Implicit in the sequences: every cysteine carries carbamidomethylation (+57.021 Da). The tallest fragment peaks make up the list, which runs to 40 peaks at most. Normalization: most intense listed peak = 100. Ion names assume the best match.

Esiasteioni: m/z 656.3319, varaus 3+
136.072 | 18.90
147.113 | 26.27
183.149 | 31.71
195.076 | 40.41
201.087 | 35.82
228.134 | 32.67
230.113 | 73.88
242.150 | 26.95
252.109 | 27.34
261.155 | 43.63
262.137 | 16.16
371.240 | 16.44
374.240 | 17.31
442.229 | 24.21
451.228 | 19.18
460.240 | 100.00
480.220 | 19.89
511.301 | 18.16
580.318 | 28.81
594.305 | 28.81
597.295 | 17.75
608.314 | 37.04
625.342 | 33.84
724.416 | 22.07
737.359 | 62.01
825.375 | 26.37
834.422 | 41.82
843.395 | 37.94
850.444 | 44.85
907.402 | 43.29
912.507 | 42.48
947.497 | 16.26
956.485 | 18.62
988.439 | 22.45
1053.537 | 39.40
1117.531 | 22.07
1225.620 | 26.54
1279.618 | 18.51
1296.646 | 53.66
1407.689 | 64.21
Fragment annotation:
y1+	147.113
y2+	262.137
y4+	460.240
y5+	597.295
y7+	907.402
y9+	1117.531
b5+	608.314
b6+	737.359
b7+	850.444
b8+	947.497
y4-H2O+	442.229
y7-CH4SO+	843.395
y8-CH4SO+	956.485
y9-CH4SO+	1053.537
a5+	580.318
int(EHNV)	480.220
Suggested sequence: KEHNVELPIM(ox)YHPTDK - fairly confident, 90%
Modified residues: oxidation on M10 | Theoretical neutral mass: 1965.9618 Da | Bonds covered: 9 of 15 | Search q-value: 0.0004 | Source protein: Glutathione S-transferase 3, mitochondrial (A0A5K4FCX1)
Apparently also in the isolation window: TQEALQAEEDKVNHLNK, 3+, precursor 656.33. Ions: b2+ 230.113, y2+ 261.155, y3+ 374.240, y4+ 511.301, y5+ 625.342, y10+ 1225.620, y11+ 1296.646

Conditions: Sample origin: Schistosoma mansoni. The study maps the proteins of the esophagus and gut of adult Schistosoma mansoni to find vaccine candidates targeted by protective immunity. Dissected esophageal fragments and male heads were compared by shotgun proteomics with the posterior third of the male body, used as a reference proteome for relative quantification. Adult worms perfused from mice at 45 days, fixed in RNAlater, microdissected; sonicated, RapiGest denaturation, reduction/alkylation, trypsin digestion; nano-LC-MS/MS DDA on Q Exactive HF, Orbitrap Fusion (CID/HCD) or Q Exactive (geLC). Conditions of this sample: material: male head; time: adult, 45 days after mouse infection; sex: male. The digestion used trypsin.